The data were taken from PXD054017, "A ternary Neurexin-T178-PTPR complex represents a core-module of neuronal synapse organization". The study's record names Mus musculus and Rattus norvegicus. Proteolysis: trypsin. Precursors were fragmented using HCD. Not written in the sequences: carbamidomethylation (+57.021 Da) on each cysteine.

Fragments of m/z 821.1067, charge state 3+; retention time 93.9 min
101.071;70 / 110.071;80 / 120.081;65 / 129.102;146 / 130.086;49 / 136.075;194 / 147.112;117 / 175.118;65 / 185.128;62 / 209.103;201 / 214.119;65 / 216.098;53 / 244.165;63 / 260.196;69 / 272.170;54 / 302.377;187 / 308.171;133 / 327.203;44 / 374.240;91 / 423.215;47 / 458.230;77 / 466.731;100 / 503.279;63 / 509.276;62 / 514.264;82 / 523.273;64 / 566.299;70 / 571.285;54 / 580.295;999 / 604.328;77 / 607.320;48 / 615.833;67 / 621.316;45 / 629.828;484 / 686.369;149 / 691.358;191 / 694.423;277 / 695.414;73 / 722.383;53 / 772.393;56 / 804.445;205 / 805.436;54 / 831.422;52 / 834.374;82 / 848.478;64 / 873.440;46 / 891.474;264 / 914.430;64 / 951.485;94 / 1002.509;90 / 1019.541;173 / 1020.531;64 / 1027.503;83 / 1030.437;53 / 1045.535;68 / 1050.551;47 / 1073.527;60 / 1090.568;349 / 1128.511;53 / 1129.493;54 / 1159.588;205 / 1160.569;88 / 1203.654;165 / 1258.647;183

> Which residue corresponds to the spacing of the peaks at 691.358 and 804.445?
Peak-to-peak difference 113.087; matches leucine or isoleucine (L/I), residue mass 113.084.

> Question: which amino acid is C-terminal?
Lysine, written K.

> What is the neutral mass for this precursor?
2460.298 Da; that is (m/z − 1.00728) times 3.

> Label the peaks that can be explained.
  147.11 y1 +K
  260.20 y2 +I
  374.24 y3 +N
  503.28 y4 +E
  604.33 y5 +T
  691.36 y6 +S
  804.45 y7 +L
  891.47 y8 +S
  1019.54 y9 +Q
  1090.57 y10 +A
  1203.65 y11 +I
  209.10 b2 +AH
  308.17 b3 +V
  423.22 b8^2+
  466.73 b9^2+ +S
  1045.54 b10 +I
  523.27 b10^2+
  1159.59 b11 +N
  580.30 b11^2+
  1258.65 b12 +V
  629.83 b12^2+
  686.37 b13^2+ +I
  129.10 y1-18
  130.09 y1-17
  1002.51 y9-17
  514.26 b10-18^2+
  571.29 b11-18^2+
  621.32 b12-17^2+
  185.13 int(LA)
  214.12 int(NV)
  216.10 int(QS)
  327.20 int(INV)
  458.23 int(TENI)
  101.07 imm(Q)
  110.07 imm(H)
  805.44 y7 M+1
  1020.53 y9 M+1

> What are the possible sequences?
AHVLAHSESINVIAQSLSTENIK
How sure: 99%

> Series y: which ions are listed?
y1, y2, y3, y4, y5, y6, y7, y8, y9, y10 and y11.

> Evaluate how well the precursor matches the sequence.
Referenced to the computed m/z of 821.1064, the error is +0.4 ppm.

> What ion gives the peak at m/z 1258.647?
m/z 1258.647 is identified as b12, representing the first 12 residues (AHVLAHSESINV), charge 1+.